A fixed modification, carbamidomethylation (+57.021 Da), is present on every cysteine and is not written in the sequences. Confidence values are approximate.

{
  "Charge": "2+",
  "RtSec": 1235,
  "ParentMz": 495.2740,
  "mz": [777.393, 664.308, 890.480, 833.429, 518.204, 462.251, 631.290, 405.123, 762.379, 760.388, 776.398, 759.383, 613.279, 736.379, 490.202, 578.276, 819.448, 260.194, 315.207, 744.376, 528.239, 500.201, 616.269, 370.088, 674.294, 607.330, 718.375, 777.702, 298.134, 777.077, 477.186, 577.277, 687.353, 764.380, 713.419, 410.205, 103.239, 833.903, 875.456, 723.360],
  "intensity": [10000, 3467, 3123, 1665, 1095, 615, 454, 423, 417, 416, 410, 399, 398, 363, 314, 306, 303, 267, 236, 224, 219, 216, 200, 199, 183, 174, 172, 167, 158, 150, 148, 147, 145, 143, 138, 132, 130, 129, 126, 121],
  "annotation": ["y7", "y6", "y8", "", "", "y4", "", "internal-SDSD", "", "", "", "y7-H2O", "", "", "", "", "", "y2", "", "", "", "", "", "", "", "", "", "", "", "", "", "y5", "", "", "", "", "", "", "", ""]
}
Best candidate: VLLSDSDIK
Conf.: confident
PTMs: none | Formula: C43H76N10O16 | Mass error: -10.7 ppm | Bonds covered: 6 of 8 | Protein: Ribosomal protein L9 domain-containing protein (PDIGIT_LOCUS13136, A0A9W4UQ06) | Protein positions: 227-235 | Protein's organism: Periconia digitata | Precursor neutral mass: 988.533 Da

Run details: Origin (species): Periconia digitata. Conditions of this sample: strain: Y3 (CNCM I-4278); material: mycelium. The peptides come from proteins digested with trypsin. Spectra were acquired on timsTOF Pro.